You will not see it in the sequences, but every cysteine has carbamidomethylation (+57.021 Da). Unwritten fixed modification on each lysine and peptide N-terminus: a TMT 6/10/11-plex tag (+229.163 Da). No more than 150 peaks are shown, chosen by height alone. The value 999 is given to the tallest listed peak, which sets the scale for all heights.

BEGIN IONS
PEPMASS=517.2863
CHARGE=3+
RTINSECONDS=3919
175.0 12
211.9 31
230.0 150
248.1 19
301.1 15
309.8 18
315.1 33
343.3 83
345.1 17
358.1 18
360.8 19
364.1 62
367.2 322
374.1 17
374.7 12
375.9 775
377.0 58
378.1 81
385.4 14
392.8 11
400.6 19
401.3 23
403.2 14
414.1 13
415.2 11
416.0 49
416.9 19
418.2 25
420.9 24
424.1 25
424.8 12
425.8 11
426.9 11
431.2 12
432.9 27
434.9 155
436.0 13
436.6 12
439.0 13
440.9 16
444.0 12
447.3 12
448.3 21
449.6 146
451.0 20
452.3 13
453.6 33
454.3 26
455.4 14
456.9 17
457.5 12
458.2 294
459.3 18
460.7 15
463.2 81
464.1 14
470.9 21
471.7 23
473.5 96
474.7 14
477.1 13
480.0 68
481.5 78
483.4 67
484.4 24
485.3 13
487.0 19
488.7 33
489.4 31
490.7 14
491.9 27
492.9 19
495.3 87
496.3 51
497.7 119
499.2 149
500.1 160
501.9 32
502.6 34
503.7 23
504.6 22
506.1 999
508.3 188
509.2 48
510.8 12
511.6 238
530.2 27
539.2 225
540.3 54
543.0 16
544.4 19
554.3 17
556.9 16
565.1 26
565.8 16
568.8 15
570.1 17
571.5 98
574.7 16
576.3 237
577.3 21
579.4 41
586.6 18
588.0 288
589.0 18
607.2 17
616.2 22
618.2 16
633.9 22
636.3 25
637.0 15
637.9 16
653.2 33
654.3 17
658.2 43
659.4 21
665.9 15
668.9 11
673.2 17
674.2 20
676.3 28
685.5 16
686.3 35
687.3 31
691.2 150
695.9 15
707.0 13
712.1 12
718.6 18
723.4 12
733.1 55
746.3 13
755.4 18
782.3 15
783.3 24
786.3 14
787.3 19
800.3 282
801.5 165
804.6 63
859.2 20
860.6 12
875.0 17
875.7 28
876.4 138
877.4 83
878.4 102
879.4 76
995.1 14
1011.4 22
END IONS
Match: PMIDNPNYK
Match confidence: secure
Runners-up: -
Calculated monoisotopic mass: 1548.8376 Da
Error: -0.3 ppm
Matched intensity: 46%
Cleavages seen: 6 of 8
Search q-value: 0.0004
Interpreted peaks: 539.2 y2 | 653.2 y3 | 375.9 y4 2+ | 458.2 b2 | 686.3 b4 | 800.3 b5 | 449.6 b6 2+ | 1011.4 b7 | 506.1 b7 2+ | 588.0 b8 2+ | 636.3 y3-NH3 | 367.2 y4-NH3 2+ or y4-H2O 2+ | 497.7 b7-H2O 2+ or b7-NH3 2+ | 511.6 precursor-H2O 3+ | 459.3 b2 isotope | 540.3 y2 isotope | 654.3 y3 isotope | 801.5 b5 isotope

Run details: The sample was prepared from Mus musculus. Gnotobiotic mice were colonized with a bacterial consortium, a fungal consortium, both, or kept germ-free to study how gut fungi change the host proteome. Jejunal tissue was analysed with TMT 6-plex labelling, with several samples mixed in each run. The sample: material: jejunal tissue. Proteins were digested with trypsin. Acquisition: CID on Orbitrap Fusion Lumos. Fragments were measured at unit resolution, so match them within 0.5 m/z.